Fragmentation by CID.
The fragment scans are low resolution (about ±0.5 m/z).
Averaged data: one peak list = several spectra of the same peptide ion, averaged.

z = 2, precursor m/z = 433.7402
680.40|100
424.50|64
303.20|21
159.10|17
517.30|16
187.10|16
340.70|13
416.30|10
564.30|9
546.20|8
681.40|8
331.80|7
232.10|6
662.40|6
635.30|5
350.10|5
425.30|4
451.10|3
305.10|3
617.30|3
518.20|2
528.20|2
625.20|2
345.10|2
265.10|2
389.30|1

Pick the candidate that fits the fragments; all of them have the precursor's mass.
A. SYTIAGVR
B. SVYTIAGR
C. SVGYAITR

Selected: B, SVYTIAGR. Counting the matched b and y ions gives 0 for A, 11 for B and 4 for C.

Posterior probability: 99%
Peaks accounted for:
a2	159.10
b2	187.10
y2	232.10
y3	303.20
y6-H2O²⁺	331.80
y6²⁺	340.70
b3	350.10
y4	416.30
parent-H2O²⁺	424.50
b4	451.10
y5	517.30
y5 M+1	518.20
b5-H2O	546.20
b5	564.30
b6-H2O	617.30
b6	635.30
y6-H2O	662.40
y6	680.40
y6 M+1	681.40